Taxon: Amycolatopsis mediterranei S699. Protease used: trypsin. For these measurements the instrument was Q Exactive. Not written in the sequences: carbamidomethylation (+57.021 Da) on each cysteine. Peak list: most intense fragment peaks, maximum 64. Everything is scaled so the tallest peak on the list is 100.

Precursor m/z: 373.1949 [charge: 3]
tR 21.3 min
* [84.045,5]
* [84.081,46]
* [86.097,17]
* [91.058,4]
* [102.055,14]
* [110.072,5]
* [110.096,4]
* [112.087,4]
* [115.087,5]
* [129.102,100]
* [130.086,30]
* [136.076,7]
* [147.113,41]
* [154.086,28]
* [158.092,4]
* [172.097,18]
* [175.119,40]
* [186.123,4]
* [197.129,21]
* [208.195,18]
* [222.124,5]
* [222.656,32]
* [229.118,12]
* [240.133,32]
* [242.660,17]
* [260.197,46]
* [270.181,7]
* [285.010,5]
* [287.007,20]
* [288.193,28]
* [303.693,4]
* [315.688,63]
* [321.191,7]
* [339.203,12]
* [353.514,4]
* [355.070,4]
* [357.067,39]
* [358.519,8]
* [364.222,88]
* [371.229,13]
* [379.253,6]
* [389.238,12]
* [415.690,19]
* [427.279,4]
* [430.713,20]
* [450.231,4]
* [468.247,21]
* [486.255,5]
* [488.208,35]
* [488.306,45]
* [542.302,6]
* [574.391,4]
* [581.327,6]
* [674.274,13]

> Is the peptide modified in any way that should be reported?
No, none to report.

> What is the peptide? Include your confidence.
TRDDADRLR
Certainty: 99%

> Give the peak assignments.
86.10 Imm-L/I
112.09 Imm-R-17
158.09 y1-17
175.12 y1
222.66 y3^2+
315.69 y5^2+
415.69 b7^2+
427.28 y3-17
430.71 y7^2+
488.21 b4
542.30 y4-17
674.27 b6

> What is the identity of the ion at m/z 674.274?
The ion at m/z 674.274 is b6, corresponding to the first 6 residues (TRDDAD), charge 1+.